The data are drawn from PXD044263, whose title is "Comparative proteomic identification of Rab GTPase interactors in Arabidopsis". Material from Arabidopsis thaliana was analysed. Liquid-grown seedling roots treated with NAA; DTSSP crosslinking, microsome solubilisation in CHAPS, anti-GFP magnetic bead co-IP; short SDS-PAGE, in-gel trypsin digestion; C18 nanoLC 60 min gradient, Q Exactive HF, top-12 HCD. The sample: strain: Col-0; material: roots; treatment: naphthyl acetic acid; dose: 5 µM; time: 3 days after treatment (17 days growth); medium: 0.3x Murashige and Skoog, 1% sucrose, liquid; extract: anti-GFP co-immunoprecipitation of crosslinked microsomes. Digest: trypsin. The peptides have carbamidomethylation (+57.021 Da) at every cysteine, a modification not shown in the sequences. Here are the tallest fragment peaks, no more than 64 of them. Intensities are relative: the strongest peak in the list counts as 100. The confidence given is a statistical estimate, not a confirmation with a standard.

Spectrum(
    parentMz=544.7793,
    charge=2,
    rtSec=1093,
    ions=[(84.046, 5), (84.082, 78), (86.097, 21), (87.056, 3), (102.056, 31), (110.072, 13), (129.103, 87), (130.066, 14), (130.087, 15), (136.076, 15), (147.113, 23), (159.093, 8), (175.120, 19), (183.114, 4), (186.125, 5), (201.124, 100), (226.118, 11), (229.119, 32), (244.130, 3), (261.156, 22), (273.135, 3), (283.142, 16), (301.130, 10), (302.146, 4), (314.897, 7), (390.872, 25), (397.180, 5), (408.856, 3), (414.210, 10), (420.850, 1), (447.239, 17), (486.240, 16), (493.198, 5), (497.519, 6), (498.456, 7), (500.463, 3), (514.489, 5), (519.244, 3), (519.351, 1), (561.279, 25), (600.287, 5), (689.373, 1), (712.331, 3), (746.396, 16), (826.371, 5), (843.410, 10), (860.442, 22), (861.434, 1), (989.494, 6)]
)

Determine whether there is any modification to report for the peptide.
No.

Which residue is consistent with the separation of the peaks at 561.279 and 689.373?
They sit 128.094 apart, and that matches lysine (K) (residue mass 128.095).

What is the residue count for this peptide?
A total of 9 residues.

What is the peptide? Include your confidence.
VENGKNWNK
Est. probability: 99%

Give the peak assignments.
a2 = 201.124; y1-H2O = 129.103; K-NH3 immonium = 84.082; b2 = 229.119; E immonium = 102.056; y4 = 561.279; y1 = 147.113; y2 = 261.156; y7 = 860.442; y3 = 447.239; y6 = 746.396; y8-H2O++ = 486.240; y1-NH3 = 130.087; internal-NGKN = 414.210; internal-NW = 301.130; y7-NH3 = 843.410; W immonium = 159.093; E-H2O immonium = 84.046; internal-GK = 186.125; y2-NH3 = 244.130; N immonium = 87.056; internal-NW-CO = 273.135; y5 = 689.373